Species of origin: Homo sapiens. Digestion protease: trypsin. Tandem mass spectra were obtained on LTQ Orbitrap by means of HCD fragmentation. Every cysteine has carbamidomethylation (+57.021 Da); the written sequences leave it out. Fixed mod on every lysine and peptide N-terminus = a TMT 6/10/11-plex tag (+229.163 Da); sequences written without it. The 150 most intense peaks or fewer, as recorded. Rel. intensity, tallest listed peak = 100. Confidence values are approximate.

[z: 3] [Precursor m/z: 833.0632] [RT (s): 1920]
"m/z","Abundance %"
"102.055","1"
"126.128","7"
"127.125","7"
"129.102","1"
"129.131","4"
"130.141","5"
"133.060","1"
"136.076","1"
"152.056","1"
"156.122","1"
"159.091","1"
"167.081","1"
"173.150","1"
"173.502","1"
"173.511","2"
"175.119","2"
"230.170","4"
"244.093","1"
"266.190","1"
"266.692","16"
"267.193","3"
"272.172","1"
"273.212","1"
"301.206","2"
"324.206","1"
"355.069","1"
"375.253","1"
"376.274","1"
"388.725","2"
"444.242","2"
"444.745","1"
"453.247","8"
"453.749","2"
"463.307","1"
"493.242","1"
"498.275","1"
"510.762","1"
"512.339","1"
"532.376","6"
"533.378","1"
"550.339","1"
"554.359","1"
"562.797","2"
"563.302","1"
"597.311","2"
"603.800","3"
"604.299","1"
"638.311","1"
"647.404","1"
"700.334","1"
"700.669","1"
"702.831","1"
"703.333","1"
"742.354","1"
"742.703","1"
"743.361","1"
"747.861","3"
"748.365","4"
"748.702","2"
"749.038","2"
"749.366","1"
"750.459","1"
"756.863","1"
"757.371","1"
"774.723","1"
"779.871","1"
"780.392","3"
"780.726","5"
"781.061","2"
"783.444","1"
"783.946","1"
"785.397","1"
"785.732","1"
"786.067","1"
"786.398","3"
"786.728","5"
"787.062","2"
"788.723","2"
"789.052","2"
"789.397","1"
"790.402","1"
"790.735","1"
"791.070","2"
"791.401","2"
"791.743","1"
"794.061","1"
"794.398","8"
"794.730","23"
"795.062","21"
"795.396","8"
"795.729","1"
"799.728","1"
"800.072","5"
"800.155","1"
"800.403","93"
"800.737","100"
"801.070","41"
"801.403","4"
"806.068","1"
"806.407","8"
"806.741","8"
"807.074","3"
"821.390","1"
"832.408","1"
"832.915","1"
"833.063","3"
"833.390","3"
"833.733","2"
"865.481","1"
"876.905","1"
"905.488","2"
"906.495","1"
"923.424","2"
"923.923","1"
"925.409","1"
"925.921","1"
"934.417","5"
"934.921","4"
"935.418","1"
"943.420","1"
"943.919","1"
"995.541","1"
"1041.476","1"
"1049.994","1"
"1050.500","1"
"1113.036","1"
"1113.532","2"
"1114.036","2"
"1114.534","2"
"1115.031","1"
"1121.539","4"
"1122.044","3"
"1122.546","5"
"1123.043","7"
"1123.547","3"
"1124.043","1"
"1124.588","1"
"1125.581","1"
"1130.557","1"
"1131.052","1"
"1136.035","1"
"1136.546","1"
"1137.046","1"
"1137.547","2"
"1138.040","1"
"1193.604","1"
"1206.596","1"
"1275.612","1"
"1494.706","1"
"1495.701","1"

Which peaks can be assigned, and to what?
175.119 -> y1, 532.376 -> y2, 266.692 -> y2^2+, 647.404 -> y3, 324.206 -> y3^2+, 388.725 -> y4^2+, 905.488 -> y5, 453.247 -> y5^2+, 510.762 -> y6^2+, 1206.596 -> y7, 603.800 -> y7^2+, 301.206 -> b1, 554.359 -> b3, 995.541 -> b7, 498.275 -> b7^2+, 1124.588 -> b8, 562.797 -> b8^2+, 444.242 -> y5-18^2+, 1275.612 -> y8-98, 638.311 -> y8-98^2+, 702.831 -> y9-98^2+, 923.424 -> y13-98^2+, 1049.994 -> y15-98^2+, 1193.604 -> b9-98, 597.311 -> b9-98^2+, 1494.706 -> b11-98, 747.861 -> b11-98^2+, 876.905 -> b13-98^2+, 934.417 -> b14-98^2+, 1113.036 -> b15-98^2+, 273.212 -> a1, 800.403 -> parent-98^3+, 833.063 -> parent^3+, 102.055 -> imm E, 159.091 -> imm W, 230.170 -> whole tag, 126.128 -> reporter, 127.125 -> reporter, 129.131 -> reporter, 130.141 -> reporter, 267.193 -> y2^2+ iso1, 444.745 -> y5-18^2+ iso1, 453.749 -> y5^2+ iso1, 533.378 -> y2 iso1, 563.302 -> b8^2+ iso1, 604.299 -> y7^2+ iso1, 703.333 -> y9-98^2+ iso1, 748.365 -> b11-98^2+ iso1, 800.737 -> parent-98^3+ iso1, 801.070 -> parent-98^3+ iso2, 801.403 -> parent-98^3+ iso3, 833.390 -> parent^3+ iso1, 906.495 -> y5 iso1, 923.923 -> y13-98^2+ iso1, 934.921 -> b14-98^2+ iso1, 935.418 -> b14-98^2+ iso2, 1050.500 -> y15-98^2+ iso1, 1113.532 -> b15-98^2+ iso1, 1114.036 -> b15-98^2+ iso2, 1114.534 -> b15-98^2+ iso3, 1495.701 -> b11-98 iso1

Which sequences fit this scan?
APRPQSEES(ph)WDEEDKR [0.99]

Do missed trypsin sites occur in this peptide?
Yes, 1; the enzyme did not cut after K15.